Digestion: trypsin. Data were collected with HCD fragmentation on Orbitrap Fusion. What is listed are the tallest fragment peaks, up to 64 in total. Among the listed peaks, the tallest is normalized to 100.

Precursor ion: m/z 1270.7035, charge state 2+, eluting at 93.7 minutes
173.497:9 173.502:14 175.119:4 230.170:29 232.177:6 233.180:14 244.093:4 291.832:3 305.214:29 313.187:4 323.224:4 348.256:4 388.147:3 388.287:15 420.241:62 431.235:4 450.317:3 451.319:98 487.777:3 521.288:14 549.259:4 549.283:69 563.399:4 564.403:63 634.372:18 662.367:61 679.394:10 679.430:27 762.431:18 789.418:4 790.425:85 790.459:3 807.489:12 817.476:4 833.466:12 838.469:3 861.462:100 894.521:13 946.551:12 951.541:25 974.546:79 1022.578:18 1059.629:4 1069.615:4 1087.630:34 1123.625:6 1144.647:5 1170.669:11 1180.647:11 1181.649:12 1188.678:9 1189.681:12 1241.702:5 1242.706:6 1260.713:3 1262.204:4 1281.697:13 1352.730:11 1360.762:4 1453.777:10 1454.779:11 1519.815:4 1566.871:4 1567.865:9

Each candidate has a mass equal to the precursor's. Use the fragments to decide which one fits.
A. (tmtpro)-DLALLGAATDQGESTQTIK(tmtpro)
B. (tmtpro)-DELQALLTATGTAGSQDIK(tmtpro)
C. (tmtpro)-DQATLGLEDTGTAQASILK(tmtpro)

Option: B; peptide: (tmtpro)-DELQALLTATGTAGSQDIK(tmtpro).

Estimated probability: 0.99
Annotation: internal-QD at 244.093, tag ion at 305.214, internal-LQA at 313.187, internal-GSQD at 388.147, b(1) at 420.241, y(1) at 451.319, a(2) at 521.288, b(2) at 549.283, y(2) at 564.403, a(3) at 634.372, b(3) at 662.367, y(3) at 679.430, a(4) at 762.431, b(4) at 790.425, y(4)-NH3 at 790.459, y(4) at 807.489, a(5) at 833.466, b(5) at 861.462, y(5) at 894.521, a(6) at 946.551, y(6) at 951.541, b(6) at 974.546, y(7) at 1022.578, a(7) at 1059.629, b(7)-H2O at 1069.615, b(7) at 1087.630, y(8) at 1123.625, b(8)-H2O at 1170.669, y(9) at 1180.647, y(9) isotope at 1181.649, b(8) at 1188.678, b(8) isotope at 1189.681, b(9)-H2O at 1241.702, b(9)-H2O isotope at 1242.706, y(10) at 1281.697, y(11) at 1352.730, b(10) at 1360.762, y(12) at 1453.777, y(12) isotope at 1454.779, y(13) at 1566.871